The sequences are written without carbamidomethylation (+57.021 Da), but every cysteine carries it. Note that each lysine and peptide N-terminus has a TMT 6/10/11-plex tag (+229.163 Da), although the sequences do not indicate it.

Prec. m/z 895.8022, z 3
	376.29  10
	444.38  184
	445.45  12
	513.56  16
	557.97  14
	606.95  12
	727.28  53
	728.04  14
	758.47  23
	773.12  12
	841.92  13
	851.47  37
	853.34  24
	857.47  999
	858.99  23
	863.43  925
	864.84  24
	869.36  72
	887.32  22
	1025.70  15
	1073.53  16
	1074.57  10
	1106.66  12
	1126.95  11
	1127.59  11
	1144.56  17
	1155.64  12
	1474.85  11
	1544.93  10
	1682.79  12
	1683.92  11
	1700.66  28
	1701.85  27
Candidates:
#1 ASLGSLEGEAEAEASS[+79.9663]PKGK (probable)
#2 ASLGSLEGEAEAEAS[+79.9663]SPKGK (unlikely)
Mods: phosphorylation on S16; Elemental formula: C103[13C]12H193N25[15N]3O42P; Error: -1.1 ppm; Matched intensity: 44%; Source protein: Neuroblast differentiation-associated protein AHNAK (AHNAK, Q09666); Taxon: Homo sapiens; Observed mass: 2684.385 Da; Order taken from the database: A1-L6, E7-K20
Peak labels (best match): b6 at 758.47 | b16-H3PO4 at 1700.66 | y4^2 or b7^2 at 444.38 | p-H3PO4^3 at 863.43 | b16-H3PO4 isotope at 1701.85

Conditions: Sample source (organism): Homo sapiens. The protease used was trypsin. Instrument used: Orbitrap Fusion. Fragmentation used: CID. Fragments were measured at unit resolution, so match them within 0.5 m/z.